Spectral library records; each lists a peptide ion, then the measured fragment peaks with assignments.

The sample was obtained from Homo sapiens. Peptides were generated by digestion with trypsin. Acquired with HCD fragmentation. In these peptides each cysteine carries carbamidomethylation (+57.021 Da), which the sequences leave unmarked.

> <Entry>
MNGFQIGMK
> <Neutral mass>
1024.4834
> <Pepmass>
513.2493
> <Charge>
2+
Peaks
72.081 | 21.4
74.061 | 6.1
84.045 | 9.8 <immonium Q-NH3>
84.081 | 20.4 <immonium K-NH3>
86.097 | 55.4 <immonium L/I>
87.056 | 4.6 <immonium N>
88.040 | 4.4
97.258 | 3.0
101.071 | 13.9 <immonium Q>
102.055 | 4.3
104.053 | 100.0 <immonium M>
107.049 | 3.7
110.072 | 9.8
112.087 | 6.1
113.096 | 13.8
115.087 | 2.9
120.081 | 25.7 <immonium F>
129.066 | 3.3
129.102 | 24.3 <y1-H2O>
130.065 | 6.1
130.086 | 12.2 <y1-NH3>
136.076 | 14.5
147.113 | 21.7 <y1>
149.074 | 3.6
158.092 | 3.4
169.133 | 3.9
172.072 | 4.0 <internal-NG>
175.119 | 12.6
177.102 | 4.2 <internal-GF-CO>
201.069 | 13.3
205.097 | 3.4 <internal-GF>
229.064 | 9.3 <b2-NH3>
246.090 | 9.0 <b2>
248.033 | 2.8
254.059 | 9.0
274.118 | 2.8
276.134 | 4.2 <internal-FQ>
278.154 | 5.1 <y2>
286.150 | 11.4
302.112 | 3.6
303.113 | 4.2 <b3>
319.140 | 6.8 <internal-NGF>
333.156 | 7.0 <internal-GFQ>
335.174 | 24.5 <y3>
336.086 | 3.9
373.133 | 6.1
381.119 | 4.1
381.800 | 3.7
401.126 | 3.9
405.158 | 8.5
424.138 | 11.3
447.197 | 3.9 <internal-NGFQ>
448.258 | 17.5 <y4>
469.173 | 13.8
533.148 | 3.4
558.305 | 4.0
559.291 | 8.6 <y5-NH3>
560.286 | 4.1
576.318 | 8.3 <y5>
602.368 | 2.9
723.387 | 3.9 <y6>
780.405 | 17.7 <y7>
877.420 | 7.8 <y8-NH3>
894.447 | 10.4 <y8>
$$$$
Reliability: near certain, 99%